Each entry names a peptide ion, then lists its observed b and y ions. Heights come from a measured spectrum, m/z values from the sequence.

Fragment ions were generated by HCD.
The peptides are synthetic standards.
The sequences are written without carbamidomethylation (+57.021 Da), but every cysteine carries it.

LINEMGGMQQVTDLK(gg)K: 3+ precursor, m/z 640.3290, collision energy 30
- 718.409(100) = y(5)
- 817.478(46) = y(6)
- 227.175(27) = b(2)
- 617.362(27) = y(4)
- 389.251(23) = y(2)
- 502.335(22) = y(3)
- 945.536(22) = y(7)
- 725.363(21) = y(12)++
- 846.906(21) = y(14)++
- 147.113(17) = y(1)
- 341.218(13) = b(3)
- 715.344(13) = b(7)
- 659.843(11) = y(11)++
- 470.261(10) = b(4)
- 631.332(10) = y(10)++
- 1073.595(10) = y(8)
- 1318.678(9) = y(11)
- 846.385(8) = b(8)
- 789.884(7) = y(13)++
- 1102.502(7) = b(10)
- 601.301(6) = b(5)
- 903.448(5) = y(15)++
- 974.443(4) = b(9)
- 1261.657(4) = y(10)
- 1449.719(3) = y(12)
- 359.708(2) = y(5)++
- 658.323(2) = b(6)

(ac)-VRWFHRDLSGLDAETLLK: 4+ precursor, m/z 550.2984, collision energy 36
- 648.833(100) = b(10)++
- 762.889(36) = b(12)++
- 520.265(24) = b(7)++
- 789.435(22) = y(7)
- 474.329(18) = y(4)
- 603.371(17) = y(5)
- 705.375(16) = b(11)++
- 147.113(14) = y(1)
- 260.197(14) = y(2)
- 674.408(14) = y(6)
- 620.323(9) = b(9)++
- 373.281(6) = y(3)
- 798.408(6) = b(13)++
- 432.891(5) = b(10)+++
- 187.144(4) = y(3)++
- 298.187(4) = b(2)
- 508.928(4) = b(12)+++
- 631.335(4) = b(4)
- 634.335(4) = y(16)+++
- 347.179(3) = b(7)+++
- 462.751(3) = b(6)++
- 576.807(3) = b(8)++
- 413.884(2) = b(9)+++
- 484.267(2) = b(3)
- 862.929(2) = b(14)++
- 470.586(1) = b(11)+++
- 768.394(1) = b(5)

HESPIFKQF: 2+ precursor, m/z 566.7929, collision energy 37
- 267.109(100) = b(2)
- 354.141(50) = b(3)
- 564.278(49) = b(5)
- 711.346(36) = b(6)
- 166.086(24) = y(1)
- 422.240(15) = y(3)
- 294.145(14) = y(2)
- 839.441(13) = b(7)
- 484.253(8) = b(8)++
- 451.194(7) = b(4)
- 569.308(7) = y(4)
- 779.445(4) = y(6)
- 866.477(4) = y(7)
- 995.520(2) = y(8)

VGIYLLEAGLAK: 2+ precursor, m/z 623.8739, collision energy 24
- 977.567(100) = y(9)
- 701.419(90) = y(7)
- 814.503(76) = y(8)
- 588.335(44) = y(6)
- 270.181(37) = b(3)
- 546.329(29) = b(5)
- 433.245(23) = b(4)
- 1147.672(21) = y(11)
- 459.293(16) = y(5)
- 545.829(16) = y(10)++
- 489.287(11) = y(9)++
- 388.255(10) = y(4)
- 659.413(10) = b(6)
- 218.150(8) = y(2)
- 157.097(7) = b(2)
- 1090.651(7) = y(10)
- 147.113(5) = y(1)
- 331.234(4) = y(3)
- 788.455(4) = b(7)
- 859.492(3) = b(8)
- 916.514(3) = b(9)
- 1029.598(3) = b(10)
- 574.340(2) = y(11)++
- 1100.635(2) = b(11)

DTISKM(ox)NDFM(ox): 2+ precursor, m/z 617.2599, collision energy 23
- 904.354(100) = y(7)
- 166.053(68) = y(1)
- 509.223(64) = y(8)++
- 1068.467(36) = b(9)
- 921.398(28) = b(8)
- 313.122(27) = y(2)
- 217.082(22) = b(2)
- 817.322(20) = y(6)
- 1017.438(20) = y(8)
- 417.198(10) = b(4)
- 330.166(9) = b(3)
- 806.371(7) = b(7)
- 689.227(6) = y(5)
- 428.149(5) = y(3)
- 461.203(5) = b(8)++
- 534.737(4) = b(9)++
- 559.746(4) = y(9)++
- 692.328(4) = b(6)
- 452.681(3) = y(7)++
- 542.192(3) = y(4)
- 545.293(3) = b(5)

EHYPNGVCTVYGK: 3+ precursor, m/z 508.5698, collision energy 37
- 430.172(100) = b(3)
- 367.198(97) = y(3)
- 267.109(70) = b(2)
- 727.344(63) = y(6)
- 204.134(60) = y(2)
- 698.289(40) = b(6)
- 567.314(28) = y(5)
- 466.266(25) = y(4)
- 147.113(17) = y(1)
- 364.176(8) = y(6)++
- 797.358(8) = b(7)
- 349.648(4) = b(6)++
- 284.160(2) = y(5)++
- 826.413(2) = y(7)
- 883.434(2) = y(8)

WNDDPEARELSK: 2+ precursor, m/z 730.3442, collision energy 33
- 929.505(100) = y(8)
- 147.113(20) = y(1)
- 465.256(19) = y(8)++
- 703.410(17) = y(6)
- 1159.559(17) = y(10)
- 1044.532(13) = y(9)
- 1273.602(13) = y(11)
- 234.145(12) = y(2)
- 301.130(9) = b(2)
- 580.283(9) = y(10)++
- 637.305(9) = y(11)++
- 531.183(7) = b(4)
- 347.229(6) = y(3)
- 522.770(5) = y(9)++
- 613.775(5) = b(10)++
- 416.156(4) = b(3)
- 632.373(4) = y(5)
- 832.452(3) = y(7)
- 492.712(2) = b(8)++
- 1113.460(2) = b(9)
- 476.271(1) = y(4)

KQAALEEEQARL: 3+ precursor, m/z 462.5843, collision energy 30
- 487.299(100) = y(4)
- 512.319(86) = b(5)
- 616.341(71) = y(5)
- 359.240(70) = y(3)
- 399.235(66) = b(4)
- 641.362(52) = b(6)
- 745.384(44) = y(6)
- 288.203(30) = y(2)
- 770.404(28) = b(7)
- 328.198(12) = b(3)
- 132.102(11) = y(1)
- 874.427(8) = y(7)
- 257.161(6) = b(2)
- 899.447(5) = b(8)
- 244.153(4) = y(4)++
- 627.826(4) = b(11)++
- 321.184(3) = b(6)++
- 308.674(2) = y(5)++
- 385.706(2) = b(7)++
- 373.196(1) = y(6)++
- 514.256(1) = b(9)++

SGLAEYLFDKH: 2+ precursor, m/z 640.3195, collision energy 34
- 156.077(100) = y(1)
- 258.145(75) = b(3)
- 284.172(32) = y(2)
- 546.267(31) = y(4)
- 822.414(30) = y(6)
- 1022.494(27) = y(8)
- 659.351(20) = y(5)
- 329.182(18) = b(4)
- 399.199(18) = y(3)
- 951.457(18) = y(7)
- 511.751(10) = y(8)++
- 145.061(7) = b(2)
- 458.225(7) = b(5)
- 330.179(5) = y(5)++
- 621.288(5) = b(6)
- 411.711(3) = y(6)++
- 568.293(3) = y(9)++
- 596.803(3) = y(10)++